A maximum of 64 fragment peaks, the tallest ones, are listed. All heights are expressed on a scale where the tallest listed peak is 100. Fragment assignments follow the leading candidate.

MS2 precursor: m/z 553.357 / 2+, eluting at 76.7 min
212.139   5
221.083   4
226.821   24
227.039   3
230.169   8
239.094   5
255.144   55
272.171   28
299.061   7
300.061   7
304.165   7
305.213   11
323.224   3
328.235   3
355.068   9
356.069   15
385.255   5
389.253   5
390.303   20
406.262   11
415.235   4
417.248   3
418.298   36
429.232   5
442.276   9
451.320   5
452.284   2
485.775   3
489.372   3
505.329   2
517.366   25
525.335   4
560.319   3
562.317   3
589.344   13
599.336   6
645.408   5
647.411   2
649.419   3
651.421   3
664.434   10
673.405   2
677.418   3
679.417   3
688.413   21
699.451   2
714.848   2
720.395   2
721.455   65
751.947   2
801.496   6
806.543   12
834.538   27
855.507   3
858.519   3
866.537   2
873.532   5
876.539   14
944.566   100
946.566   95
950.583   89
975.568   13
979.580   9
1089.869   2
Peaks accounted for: 272.171 -> y2, 385.255 -> y3, 442.276 -> y4, 589.344 -> y5, 688.413 -> y6, 418.298 -> b1, 517.366 -> b2, 664.434 -> b3, 721.455 -> b4, 834.538 -> b5, 255.144 -> y2-NH3, 390.303 -> a1, 489.372 -> a2, 806.543 -> a5, 304.165 -> internal VFG, 415.235 -> internal FGIP, 417.248 -> internal VFGI, 305.213 -> cleaved tag
Suggested sequence: [+304.2071]-IVFGIPR
How sure: 0.98
Calculated monoisotopic mass: 1104.6980 Da; Intensity explained: 41%; Measured neutral mass: 1104.699 Da; Residues whose order the peaks leave open: P6-R7

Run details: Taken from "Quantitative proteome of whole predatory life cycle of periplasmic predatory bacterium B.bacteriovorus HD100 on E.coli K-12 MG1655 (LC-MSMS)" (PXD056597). The sample analysed here came from Bdellovibrio bacteriovorus HD100. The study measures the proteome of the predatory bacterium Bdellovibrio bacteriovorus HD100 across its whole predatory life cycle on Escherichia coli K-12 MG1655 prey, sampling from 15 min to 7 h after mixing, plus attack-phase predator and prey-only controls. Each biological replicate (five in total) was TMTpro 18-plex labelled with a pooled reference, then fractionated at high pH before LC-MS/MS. Sample details: strain: HD100 and K-12 MG1655; material: cell pellet; genotype: wild type; medium: Ca/HEPES buffer. Proteolytic enzyme: trypsin. The instrument in this experiment was Orbitrap Fusion Lumos.